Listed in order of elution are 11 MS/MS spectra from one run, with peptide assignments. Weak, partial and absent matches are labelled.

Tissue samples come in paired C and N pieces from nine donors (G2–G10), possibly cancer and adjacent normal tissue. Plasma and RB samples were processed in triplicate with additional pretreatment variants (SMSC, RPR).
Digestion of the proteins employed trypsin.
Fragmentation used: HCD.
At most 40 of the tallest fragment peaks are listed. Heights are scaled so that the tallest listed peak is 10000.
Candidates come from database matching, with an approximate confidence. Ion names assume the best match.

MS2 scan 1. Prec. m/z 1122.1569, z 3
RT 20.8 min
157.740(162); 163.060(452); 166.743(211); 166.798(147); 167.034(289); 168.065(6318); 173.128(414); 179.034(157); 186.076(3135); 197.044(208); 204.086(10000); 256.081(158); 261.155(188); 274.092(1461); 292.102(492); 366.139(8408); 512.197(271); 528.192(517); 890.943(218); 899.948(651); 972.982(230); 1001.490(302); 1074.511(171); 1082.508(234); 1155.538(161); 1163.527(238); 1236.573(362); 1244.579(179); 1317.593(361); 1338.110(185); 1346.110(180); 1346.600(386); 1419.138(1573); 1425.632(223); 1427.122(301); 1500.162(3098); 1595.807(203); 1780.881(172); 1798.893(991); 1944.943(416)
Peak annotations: none made
Top hit: none found
Measured neutral mass: 3363.449 Da

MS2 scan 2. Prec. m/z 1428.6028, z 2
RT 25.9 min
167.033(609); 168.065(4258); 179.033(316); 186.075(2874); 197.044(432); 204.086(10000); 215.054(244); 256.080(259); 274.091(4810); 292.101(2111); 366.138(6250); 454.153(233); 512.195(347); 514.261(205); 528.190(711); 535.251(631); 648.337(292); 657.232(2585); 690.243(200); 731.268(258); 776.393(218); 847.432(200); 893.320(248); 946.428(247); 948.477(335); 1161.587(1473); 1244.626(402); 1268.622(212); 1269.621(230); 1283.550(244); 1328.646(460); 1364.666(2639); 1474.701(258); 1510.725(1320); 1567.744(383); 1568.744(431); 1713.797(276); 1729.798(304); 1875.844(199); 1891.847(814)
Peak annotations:
535.251,y4
648.337,y5
776.393,y6
847.432,y7
948.477,y8
514.261,b5
168.065,ox HexNAc-2H2O
186.075,ox HexNAc-H2O
204.086,ox HexNAc
274.091,ox NeuAc-H2O
292.101,ox NeuAc
366.138,ox HexHexNAc
512.195,ox HexHexNAcFuc
528.190,ox Hex2HexNAc
657.232,ox HexHexNAcNeuAc
946.428,Y4++
1161.587,Y0
1364.666,Y1
1510.725,Y1+Fuc
1567.744,Y2
1713.797,Y2+Fuc
1729.798,Y3
1891.847,Y4
1568.744,Y2 iso1
Top hit: N(HexNAc3Hex4Fuc1NeuAc1)VTAQIC(cam)IDK
Confidence in the match: 90%
Modified residues: an N-glycan of composition HexNAc3Hex4Fuc1NeuAc1 on N1 and carbamidomethylation on C7
Molecular formula: C113H190N18O64S
Monoisotopic mass: 2855.1887 Da
Intensity explained: 90%
Backbone bonds with an ion: 5 of 9
Measured neutral mass: 2855.191 Da

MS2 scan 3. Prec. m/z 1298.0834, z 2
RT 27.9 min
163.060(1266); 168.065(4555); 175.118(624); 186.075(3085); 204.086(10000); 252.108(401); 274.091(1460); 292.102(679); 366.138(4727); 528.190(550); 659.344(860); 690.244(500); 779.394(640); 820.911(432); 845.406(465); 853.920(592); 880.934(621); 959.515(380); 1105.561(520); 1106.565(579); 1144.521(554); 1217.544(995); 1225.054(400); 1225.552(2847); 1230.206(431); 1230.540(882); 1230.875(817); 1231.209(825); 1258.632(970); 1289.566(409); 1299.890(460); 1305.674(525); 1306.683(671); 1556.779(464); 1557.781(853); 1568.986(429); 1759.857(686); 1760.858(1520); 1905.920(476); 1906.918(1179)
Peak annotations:
175.118,y1
659.344,y5
845.406,y7
1105.561,y9
1305.674,y11
252.108,b2
168.065,ox HexNAc-2H2O
186.075,ox HexNAc-H2O
204.086,ox HexNAc
366.138,ox HexHexNAc
528.190,ox Hex2HexNAc
1225.054,Y5++
1556.779,Y0
1759.857,Y1
1905.920,Y1+Fuc
1106.565,y9 iso1
1306.683,y11 iso1
1557.781,Y0 iso1
Top hit: NHSIFLADINQER, glycosylated (about 1038 Da of glycan, composition uncertain)
Confidence in the match: 90%
Measured neutral mass: 2594.152 Da

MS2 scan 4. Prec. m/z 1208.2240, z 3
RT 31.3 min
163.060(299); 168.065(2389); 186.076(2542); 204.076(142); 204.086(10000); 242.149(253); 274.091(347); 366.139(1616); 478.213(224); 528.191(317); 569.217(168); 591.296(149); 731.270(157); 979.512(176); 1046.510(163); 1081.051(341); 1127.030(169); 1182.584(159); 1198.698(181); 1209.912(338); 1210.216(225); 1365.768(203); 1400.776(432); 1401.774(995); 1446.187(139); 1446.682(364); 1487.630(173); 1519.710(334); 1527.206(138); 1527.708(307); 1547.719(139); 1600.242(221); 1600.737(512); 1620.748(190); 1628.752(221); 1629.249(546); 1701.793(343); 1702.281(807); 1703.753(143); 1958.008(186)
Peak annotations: none made
Top hit: unassigned
Measured neutral mass: 3621.650 Da

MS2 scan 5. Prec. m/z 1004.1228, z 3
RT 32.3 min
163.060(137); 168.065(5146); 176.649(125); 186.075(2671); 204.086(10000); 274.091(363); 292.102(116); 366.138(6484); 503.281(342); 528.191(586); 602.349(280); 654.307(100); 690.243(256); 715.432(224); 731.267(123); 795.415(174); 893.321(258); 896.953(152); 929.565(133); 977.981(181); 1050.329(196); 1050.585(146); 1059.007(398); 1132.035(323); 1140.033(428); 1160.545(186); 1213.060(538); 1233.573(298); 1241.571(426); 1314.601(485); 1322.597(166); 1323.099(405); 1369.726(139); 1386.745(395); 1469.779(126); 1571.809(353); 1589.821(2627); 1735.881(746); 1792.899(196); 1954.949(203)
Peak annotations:
503.281,y4
602.349,y5
715.432,y6
929.565,y8
654.307,b6-H2O
168.065,ox HexNAc-2H2O
186.075,ox HexNAc-H2O
204.086,ox HexNAc
366.138,ox HexHexNAc
528.191,ox Hex2HexNAc
795.415,Y1++
896.953,Y2++
977.981,Y3++
1059.007,Y4++
1140.033,Y5++
1386.745,Y0
1589.821,Y1
1792.899,Y2
1954.949,Y3
Top hit: EVNDTLLVNELK plus an N-glycan near 1623 Da; its composition is open, taking the precursor as the M+1 isotope peak
Confidence in the match: 90%
Measured neutral mass: 3009.347 Da

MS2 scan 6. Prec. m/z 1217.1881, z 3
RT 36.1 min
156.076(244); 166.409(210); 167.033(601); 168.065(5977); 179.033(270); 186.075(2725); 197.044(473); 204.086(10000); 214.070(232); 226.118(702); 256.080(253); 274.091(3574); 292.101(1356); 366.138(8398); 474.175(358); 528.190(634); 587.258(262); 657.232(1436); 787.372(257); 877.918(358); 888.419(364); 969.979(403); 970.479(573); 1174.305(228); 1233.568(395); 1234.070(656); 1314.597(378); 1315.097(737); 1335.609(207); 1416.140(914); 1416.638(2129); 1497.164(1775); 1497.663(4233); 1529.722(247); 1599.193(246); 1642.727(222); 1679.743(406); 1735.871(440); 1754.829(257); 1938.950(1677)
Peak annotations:
156.076,y1
474.175,y4
587.258,y5
787.372,y7
888.419,y8
168.065,ox HexNAc-2H2O
186.075,ox HexNAc-H2O
204.086,ox HexNAc
274.091,ox NeuAc-H2O
292.101,ox NeuAc
366.138,ox HexHexNAc
528.190,ox Hex2HexNAc
657.232,ox HexHexNAcNeuAc
969.979,Y1++
1233.568,Y4++
1314.597,Y5++
1735.871,Y0
1938.950,Y1
226.118,int. PQ
970.479,Y1++ iso1
1234.070,Y4++ iso1
1315.097,Y5++ iso1
Top hit: ALPQPQN(HexNAc4Hex5NeuAc1)VTSLLGC(cam)TH
Confidence in the match: 90%
Modified residues: an N-glycan of composition HexNAc4Hex5NeuAc1 on N7 and carbamidomethylation on C14
Molecular formula: C147H241N27O77S
Monoisotopic mass: 3648.5493 Da
Intensity explained: 76%
Backbone bonds with an ion: 5 of 15
Measured neutral mass: 3648.542 Da

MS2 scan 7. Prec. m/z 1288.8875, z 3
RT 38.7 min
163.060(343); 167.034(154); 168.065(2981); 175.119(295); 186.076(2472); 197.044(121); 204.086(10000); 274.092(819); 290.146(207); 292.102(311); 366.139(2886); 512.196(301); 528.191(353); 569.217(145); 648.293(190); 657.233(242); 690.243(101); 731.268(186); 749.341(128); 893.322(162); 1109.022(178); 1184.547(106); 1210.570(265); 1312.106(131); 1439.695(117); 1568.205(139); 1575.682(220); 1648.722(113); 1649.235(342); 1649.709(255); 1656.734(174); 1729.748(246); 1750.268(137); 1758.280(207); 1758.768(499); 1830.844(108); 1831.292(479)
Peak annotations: none made
Top hit: unknown
Measured neutral mass: 3863.641 Da

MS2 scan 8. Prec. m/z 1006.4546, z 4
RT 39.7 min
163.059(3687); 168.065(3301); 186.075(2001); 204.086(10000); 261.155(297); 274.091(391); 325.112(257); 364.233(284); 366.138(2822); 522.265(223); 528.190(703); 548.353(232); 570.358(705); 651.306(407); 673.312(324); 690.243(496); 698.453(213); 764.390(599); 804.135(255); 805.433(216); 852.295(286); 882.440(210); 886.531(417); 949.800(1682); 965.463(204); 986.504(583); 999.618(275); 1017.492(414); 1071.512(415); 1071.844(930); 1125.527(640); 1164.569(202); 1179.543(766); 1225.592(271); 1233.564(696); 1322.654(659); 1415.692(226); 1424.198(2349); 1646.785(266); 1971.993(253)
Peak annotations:
261.155,y2
570.358,y5
698.453,y6
886.531,y8
999.618,y9
1971.993,y17
986.504,y17++
673.312,b6
168.065,ox HexNAc-2H2O
186.075,ox HexNAc-H2O
204.086,ox HexNAc
366.138,ox HexHexNAc
528.190,ox Hex2HexNAc
949.800,Y1+++
1017.492,Y2+++
1071.512,Y3+++
1125.527,Y4+++
1179.543,Y5+++
1322.654,Y0++
1424.198,Y1++
1071.844,Y3+++ iso1
Top hit: TSQENISFETMYDVLSTKPVLNK plus an N-glycan near 1378 Da; its composition is open
Confidence in the match: 90%
Measured neutral mass: 4021.789 Da

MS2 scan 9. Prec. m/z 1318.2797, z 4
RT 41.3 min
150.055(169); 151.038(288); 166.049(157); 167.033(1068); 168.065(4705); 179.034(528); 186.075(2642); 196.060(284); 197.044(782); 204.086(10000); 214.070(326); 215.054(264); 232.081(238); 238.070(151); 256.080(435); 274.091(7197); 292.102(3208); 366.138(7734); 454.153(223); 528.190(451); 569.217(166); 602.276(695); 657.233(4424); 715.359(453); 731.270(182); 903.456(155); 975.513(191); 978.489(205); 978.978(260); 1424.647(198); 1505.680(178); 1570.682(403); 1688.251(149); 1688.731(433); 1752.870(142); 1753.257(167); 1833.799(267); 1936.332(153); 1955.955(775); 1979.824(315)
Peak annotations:
602.276,y5
715.359,y6
975.513,y8
168.065,ox HexNAc-2H2O
186.075,ox HexNAc-H2O
204.086,ox HexNAc
274.091,ox NeuAc-H2O
292.102,ox NeuAc
366.138,ox HexHexNAc
528.190,ox Hex2HexNAc
657.233,ox HexHexNAcNeuAc
978.489,Y1++
1752.870,Y0
1955.955,Y1
Top hit: YTGN(HexNAc6Hex7NeuAc4)ASALFILPDQDK
Confidence in the match: 90%
Modified residues: an N-glycan of composition HexNAc6Hex7NeuAc4 on N4
Molecular formula: C213H337N29O123
Monoisotopic mass: 5269.1007 Da
Intensity explained: 84%
Backbone bonds with an ion: 3 of 15
Measured neutral mass: 5269.090 Da

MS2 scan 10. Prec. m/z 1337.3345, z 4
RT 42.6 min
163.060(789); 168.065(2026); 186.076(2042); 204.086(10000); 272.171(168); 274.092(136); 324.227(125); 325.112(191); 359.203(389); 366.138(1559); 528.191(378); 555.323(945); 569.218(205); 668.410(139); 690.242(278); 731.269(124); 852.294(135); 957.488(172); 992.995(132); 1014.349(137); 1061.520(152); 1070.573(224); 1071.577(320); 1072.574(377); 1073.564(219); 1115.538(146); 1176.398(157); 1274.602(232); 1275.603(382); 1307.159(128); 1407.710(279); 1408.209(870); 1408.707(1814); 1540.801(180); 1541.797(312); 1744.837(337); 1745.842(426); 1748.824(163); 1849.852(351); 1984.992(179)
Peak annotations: none made
Top hit: unknown
Measured neutral mass: 5345.309 Da

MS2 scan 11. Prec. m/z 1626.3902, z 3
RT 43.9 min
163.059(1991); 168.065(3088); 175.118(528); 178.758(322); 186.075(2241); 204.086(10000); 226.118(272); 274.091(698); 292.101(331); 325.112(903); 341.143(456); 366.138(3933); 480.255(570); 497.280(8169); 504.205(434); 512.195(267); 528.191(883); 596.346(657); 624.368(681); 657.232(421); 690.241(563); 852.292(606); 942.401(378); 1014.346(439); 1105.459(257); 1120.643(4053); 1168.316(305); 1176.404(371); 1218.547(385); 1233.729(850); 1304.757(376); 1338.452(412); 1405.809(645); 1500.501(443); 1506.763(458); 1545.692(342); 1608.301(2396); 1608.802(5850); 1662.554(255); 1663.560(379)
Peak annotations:
175.118,y1
497.280,y4
596.346,y5
1120.643,y10
1233.729,y11
1304.757,y12
1405.809,y13
504.205,b4
942.401,b7
1105.459,b8
1218.547,b9
480.255,y4-NH3
168.065,ox HexNAc-2H2O
186.075,ox HexNAc-H2O
204.086,ox HexNAc
366.138,ox HexHexNAc
528.191,ox Hex2HexNAc
1506.763,Y0++
1608.301,Y1++
226.118,int. PQ
341.143,int. PQD
624.368,int. PLNTVV
1608.802,Y1++ iso1
Top hit: YPQDYQFYIQNFTALPLNTVVPPQR plus an N-glycan near 1865 Da; its composition is open
Confidence in the match: 90%
Measured neutral mass: 4876.149 Da